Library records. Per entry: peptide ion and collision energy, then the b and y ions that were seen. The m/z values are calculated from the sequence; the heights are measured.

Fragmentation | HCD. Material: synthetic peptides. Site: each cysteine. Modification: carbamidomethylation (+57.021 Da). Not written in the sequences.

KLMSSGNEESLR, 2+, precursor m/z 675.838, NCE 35
x=175.119 y=0.315 <y1> | x=242.186 y=0.120 <b2> | x=288.203 y=0.054 <y2> | x=373.227 y=0.076 <b3> |
x=375.235 y=0.098 <y3> | x=504.278 y=0.087 <y4> | x=633.320 y=0.054 <y5> | x=804.385 y=0.217 <y7> |
x=891.417 y=0.283 <y8> | x=978.449 y=0.696 <y9> | x=1109.489 y=1.000 <y10> | x=1222.573 y=0.413 <y11>

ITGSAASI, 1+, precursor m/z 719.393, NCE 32
x=132.102 y=0.122 <y1> | x=215.139 y=1.000 <b2> | x=219.134 y=0.708 <y2> | x=272.160 y=0.390 <b3> |
x=290.171 y=0.317 <y3> | x=359.193 y=0.415 <b4> | x=361.208 y=0.073 <y4> | x=430.230 y=0.708 <b5> |
x=448.240 y=0.073 <y5> | x=501.267 y=0.610 <b6> | x=505.262 y=0.122 <y6> | x=588.299 y=0.463 <b7> |
x=606.309 y=0.268 <y7>

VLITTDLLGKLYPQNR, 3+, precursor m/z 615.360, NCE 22
x=213.160 y=0.280 <b2> | x=257.640 y=0.020 <y4^2+> | x=326.244 y=0.040 <b3> | x=427.292 y=0.020 <b4> |
x=488.272 y=0.020 <y8^2+> | x=514.273 y=0.090 <y4> | x=584.371 y=0.010 <b11^2+> | x=601.356 y=0.020 <y10^2+> |
x=658.870 y=0.030 <y11^2+> | x=665.903 y=0.010 <b12^2+> | x=677.337 y=0.020 <y5> | x=709.394 y=0.100 <y12^2+> |
x=759.917 y=0.420 <y13^2+> | x=790.421 y=0.010 <y6> | x=816.459 y=1.000 <y14^2+> | x=873.001 y=0.100 <y15^2+> |
x=1167.735 y=0.010 <b11>

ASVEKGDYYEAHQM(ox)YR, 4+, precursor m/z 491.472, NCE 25
x=159.076 y=0.150 <b2> | x=371.831 y=0.010 <y8^3+> | x=375.671 y=0.030 <y5^2+> | x=411.190 y=0.080 <y6^2+> |
x=475.711 y=0.080 <y7^2+> | x=526.233 y=0.100 <y12^3+> | x=557.243 y=0.110 <y8^2+> | x=569.247 y=0.260 <y13^3+> |
x=602.270 y=0.980 <y14^3+> | x=613.276 y=0.050 <y4> | x=631.281 y=1.000 <y15^3+> | x=638.774 y=0.050 <y9^2+> |
x=687.331 y=0.030 <b7> | x=724.799 y=0.160 <y11^2+> | x=750.335 y=0.020 <y5> | x=788.846 y=0.100 <y12^2+> |
x=821.372 y=0.020 <y6> | x=850.394 y=0.020 <b8> | x=853.367 y=0.050 <y13^2+>

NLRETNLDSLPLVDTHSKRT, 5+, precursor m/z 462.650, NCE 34
x=120.066 y=0.090 <y1> | x=228.134 y=0.110 <b2> | x=276.167 y=0.080 <y2> | x=314.680 y=0.280 <y5^2+> |
x=364.688 y=0.100 <b6^2+> | x=365.204 y=0.510 <y6^2+> | x=384.235 y=0.060 <b3> | x=385.216 y=0.380 <y10^3+> |
x=404.262 y=0.080 <y3> | x=421.230 y=0.070 <b7^2+> | x=422.717 y=0.410 <y7^2+> | x=472.251 y=0.910 <y8^2+> |
x=478.743 y=0.120 <b8^2+> | x=491.294 y=0.500 <y4> | x=522.259 y=0.110 <b9^2+> | x=528.793 y=0.680 <y9^2+> |
x=577.320 y=1.000 <y10^2+> | x=614.326 y=0.170 <b5> | x=628.353 y=0.300 <y5> | x=728.369 y=0.610 <b6> |
x=729.400 y=0.520 <y6> | x=841.453 y=0.120 <b7> | x=844.427 y=0.450 <y7> | x=943.496 y=0.310 <y8> |
x=956.480 y=0.230 <b8> | x=1043.512 y=0.180 <b9> | x=1056.580 y=0.100 <y9> | x=1153.632 y=0.030 <y10>

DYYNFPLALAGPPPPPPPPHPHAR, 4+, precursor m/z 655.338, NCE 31
x=175.119 y=0.070 <y1> | x=240.638 y=0.070 <y4^2+> | x=246.156 y=0.010 <y2> | x=279.098 y=0.270 <b2> |
x=309.167 y=0.030 <y5^2+> | x=335.851 y=0.030 <y9^3+> | x=357.693 y=0.040 <y6^2+> | x=368.202 y=0.150 <y10^3+> |
x=383.215 y=0.020 <y3> | x=400.553 y=0.290 <y11^3+> | x=406.220 y=0.290 <y7^2+> | x=432.904 y=0.360 <y12^3+> |
x=442.161 y=0.100 <b3> | x=454.746 y=0.540 <y8^2+> | x=465.254 y=0.500 <y13^3+> | x=480.268 y=0.310 <y4> |
x=503.272 y=0.920 <y9^2+> | x=551.799 y=0.990 <y10^2+> | x=556.204 y=0.080 <b4> | x=600.325 y=1.000 <y11^2+> |
x=617.327 y=0.050 <y5> | x=639.360 y=0.040 <y19^3+> | x=648.852 y=0.680 <y12^2+> | x=697.378 y=0.220 <y13^2+> |
x=703.272 y=0.200 <b5> | x=714.379 y=0.140 <y6> | x=725.889 y=0.070 <y14^2+> | x=726.397 y=0.060 <y21^3+> |
x=761.407 y=0.040 <y15^2+> | x=800.325 y=0.020 <b6> | x=811.432 y=0.250 <y7> | x=817.949 y=0.030 <y16^2+> |
x=853.468 y=0.030 <y17^2+> | x=908.485 y=0.340 <y8> | x=913.409 y=0.040 <b7> | x=958.536 y=0.040 <y19^2+> |
x=984.446 y=0.140 <b8> | x=1005.538 y=0.380 <y9> | x=1097.530 y=0.040 <b9> | x=1102.590 y=0.290 <y10> |
x=1168.567 y=0.010 <b10> | x=1199.643 y=0.170 <y11> | x=1225.589 y=0.050 <b11> | x=1296.696 y=0.060 <y12>

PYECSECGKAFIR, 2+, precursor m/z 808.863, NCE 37
x=175.119 y=1.000 <y1> | x=261.123 y=0.971 <b2> | x=288.203 y=0.343 <y2> | x=390.166 y=0.514 <b3> |
x=506.309 y=0.457 <y4> | x=614.284 y=0.314 <y10^2+> | x=678.805 y=0.229 <y11^2+> | x=691.425 y=0.229 <y6> |
x=851.456 y=0.914 <y7> | x=980.498 y=0.457 <y8> | x=1067.530 y=0.829 <y9> | x=1227.561 y=1.000 <y10> |
x=1356.604 y=0.829 <y11>

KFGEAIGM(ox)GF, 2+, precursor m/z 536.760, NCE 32
x=166.086 y=1.000 <y1> | x=223.108 y=0.870 <y2> | x=276.171 y=0.090 <b2> | x=323.682 y=0.030 <b6^2+> |
x=333.192 y=0.040 <b3> | x=352.192 y=0.060 <b7^2+> | x=370.143 y=0.170 <y3> | x=425.710 y=0.050 <b8^2+> |
x=427.165 y=0.150 <y4> | x=462.235 y=0.110 <b4> | x=533.272 y=0.340 <b5> | x=540.249 y=0.050 <y5> |
x=611.286 y=0.030 <y6> | x=646.356 y=0.490 <b6> | x=703.377 y=0.770 <b7> | x=850.413 y=0.210 <b8> |
x=907.434 y=0.190 <b9>

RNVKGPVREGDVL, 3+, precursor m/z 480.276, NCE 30
x=132.102 y=0.210 <y1> | x=231.170 y=0.020 <y2> | x=271.151 y=0.010 <b2> | x=278.172 y=0.020 <b5^2+> |
x=370.220 y=0.040 <b3> | x=442.745 y=0.010 <y8^2+> | x=498.315 y=0.060 <b4> | x=555.336 y=0.020 <b5> |
x=604.828 y=1.000 <b11^2+> | x=654.363 y=0.350 <b12^2+> | x=884.484 y=0.020 <y8> | x=941.505 y=0.040 <y9>

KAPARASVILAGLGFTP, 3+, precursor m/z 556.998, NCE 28
x=116.071 y=0.900 <y1> | x=200.139 y=0.030 <b2> | x=217.118 y=0.310 <y2> | x=391.238 y=0.020 <b8^2+> |
x=447.780 y=0.060 <b9^2+> | x=504.322 y=0.070 <b10^2+> | x=539.840 y=0.100 <b11^2+> | x=568.351 y=0.420 <b12^2+> |
x=624.893 y=0.250 <b13^2+> | x=653.404 y=1.000 <b14^2+> | x=726.938 y=0.430 <b15^2+> | x=777.462 y=0.300 <b16^2+> |
x=781.468 y=0.020 <b8> | x=894.552 y=0.060 <b9> | x=1007.636 y=0.040 <b10> | x=1078.673 y=0.040 <b11> |
x=1135.695 y=0.040 <b12> | x=1248.779 y=0.020 <b13> | x=1305.800 y=0.020 <b14>

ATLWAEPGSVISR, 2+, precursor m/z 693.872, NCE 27
x=173.092 y=0.030 <b2> | x=175.119 y=0.010 <y1> | x=262.151 y=0.030 <y2> | x=286.176 y=0.060 <b3> |
x=358.208 y=0.020 <y7^2+> | x=375.235 y=0.030 <y3> | x=472.255 y=0.130 <b4> | x=474.303 y=0.020 <y4> |
x=543.293 y=0.100 <b5> | x=551.288 y=0.080 <y10^2+> | x=561.336 y=0.010 <y5> | x=607.830 y=0.030 <y11^2+> |
x=618.357 y=0.030 <y6> | x=672.335 y=0.080 <b6> | x=715.410 y=1.000 <y7> | x=844.452 y=0.390 <y8> |
x=915.489 y=0.590 <y9> | x=1101.569 y=0.230 <y10> | x=1214.653 y=0.020 <y11>